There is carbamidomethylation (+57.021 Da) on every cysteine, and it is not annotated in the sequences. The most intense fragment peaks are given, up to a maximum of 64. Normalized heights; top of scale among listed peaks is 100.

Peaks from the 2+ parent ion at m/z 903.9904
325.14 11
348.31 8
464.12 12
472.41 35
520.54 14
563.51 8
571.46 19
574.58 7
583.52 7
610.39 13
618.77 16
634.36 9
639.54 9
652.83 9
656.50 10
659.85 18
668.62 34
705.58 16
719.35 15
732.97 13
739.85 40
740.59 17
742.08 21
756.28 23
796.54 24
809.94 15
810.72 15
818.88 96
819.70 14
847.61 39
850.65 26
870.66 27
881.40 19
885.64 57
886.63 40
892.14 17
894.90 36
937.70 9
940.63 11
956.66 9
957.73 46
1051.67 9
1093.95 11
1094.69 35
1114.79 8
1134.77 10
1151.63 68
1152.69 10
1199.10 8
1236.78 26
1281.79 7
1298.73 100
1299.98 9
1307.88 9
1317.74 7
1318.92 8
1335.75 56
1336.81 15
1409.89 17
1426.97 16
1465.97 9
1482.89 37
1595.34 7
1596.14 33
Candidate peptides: {"LGPLQFGHSNGQVFLGK(+8)": 0.99}
Mods: a heavy SILAC label on K17 | Monoisotopic mass: 1805.9668 Da | Intensity explained: 64% | Cleavages seen: 13 of 16 | From protein: ATP-dependent zinc metalloprotease FtsH (ftsH, A0A0H3KEJ6) | Location: 524-540 | Protein's organism: Staphylococcus aureus | Precursor neutral mass: 1805.966 Da
Peak identities: y3 = 325.14, y4 = 472.41, y5 = 571.46, y8 = 870.66, y9 = 957.73, y10 = 1094.69, y11 = 1151.63, y12 = 1298.73, y13 = 1426.97, y15 2+ = 818.88, y16 2+ = 847.61, b6 = 656.50, b8 = 850.65, b9 = 937.70, b10 = 1051.67, b12 = 1236.78, b13 = 1335.75, b13 2+ = 668.62, b14 = 1482.89, b14 2+ = 742.08, b15 = 1596.14, y9-NH3 = 940.63, y11-NH3 = 1134.77, y12-NH3 = 1281.79, y13-NH3 = 1409.89, b6-NH3 = 639.54, b13-H2O = 1317.74, b13-NH3 = 1318.92, b14-NH3 = 1465.97, parent-H2O 2+ = 894.90, y11 iso1 = 1152.69, b13 iso1 = 1336.81

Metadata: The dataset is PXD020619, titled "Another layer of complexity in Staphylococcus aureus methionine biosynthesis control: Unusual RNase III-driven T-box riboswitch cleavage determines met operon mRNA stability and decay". Species of origin: Staphylococcus aureus subsp. aureus str. Newman. Sample details: strain: Newman; material: cells; medium: chemically defined medium without methionine; treatment: methionine addition after methionine deprivation; dose: 10 mM methionine. The sample was digested using trypsin. Fragment tolerance: 0.5 m/z.